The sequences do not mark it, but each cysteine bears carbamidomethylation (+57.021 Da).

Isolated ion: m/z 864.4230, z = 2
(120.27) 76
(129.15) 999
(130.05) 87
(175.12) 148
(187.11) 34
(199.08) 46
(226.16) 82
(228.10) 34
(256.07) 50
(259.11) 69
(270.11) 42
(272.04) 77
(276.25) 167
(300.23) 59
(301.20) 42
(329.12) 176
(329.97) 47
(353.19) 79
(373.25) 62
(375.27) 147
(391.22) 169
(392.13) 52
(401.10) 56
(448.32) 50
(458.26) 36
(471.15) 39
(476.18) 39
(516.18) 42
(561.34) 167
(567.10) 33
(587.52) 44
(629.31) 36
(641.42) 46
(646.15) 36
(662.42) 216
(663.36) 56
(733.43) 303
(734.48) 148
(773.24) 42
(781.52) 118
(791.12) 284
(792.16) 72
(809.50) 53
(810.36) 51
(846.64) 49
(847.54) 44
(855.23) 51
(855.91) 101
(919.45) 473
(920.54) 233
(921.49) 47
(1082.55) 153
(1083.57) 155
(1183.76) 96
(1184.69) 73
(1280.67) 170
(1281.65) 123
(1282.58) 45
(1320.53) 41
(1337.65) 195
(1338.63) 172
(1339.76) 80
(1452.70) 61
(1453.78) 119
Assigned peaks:
175.12  y(1)
259.11  b(2)-NH3
276.25  b(2)
373.25  b(3)-H2O
375.27  y(3)
391.22  b(3)
392.13  b(3) isotope
448.32  b(4)
561.34  y(5)
629.31  b(6)-NH3
662.42  y(6)
663.36  y(6) isotope
733.43  y(7)
734.48  y(7) isotope
791.12  y(14)(2+)
809.50  b(7)
919.45  y(8)
920.54  y(8) isotope
1082.55  y(9)
1183.76  y(10)
1184.69  y(10) isotope
1280.67  y(11)
1281.65  y(11) isotope
1337.65  y(12)
1338.63  y(12) isotope
1452.70  y(13)
Match: FKDGPTYWATGETVR
Confidence in the match: 99%
Modifications: none
Elemental formula: C79H114N20O24
Precursor error: -0.0 ppm
Matched intensity: 54%
Bond coverage: 12 of 14
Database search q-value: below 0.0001
Protein's organism: Mycolicibacterium smegmatis
Precursor neutral mass: 1726.831 Da

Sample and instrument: The origin of the sample is Mycolicibacterium smegmatis. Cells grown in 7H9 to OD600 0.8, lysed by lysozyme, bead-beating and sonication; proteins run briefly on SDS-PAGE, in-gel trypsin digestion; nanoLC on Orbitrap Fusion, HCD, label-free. Proteins were digested with trypsin. For these measurements the instrument was Orbitrap Fusion. Fragment masses are of low resolution, good to about 0.5 m/z.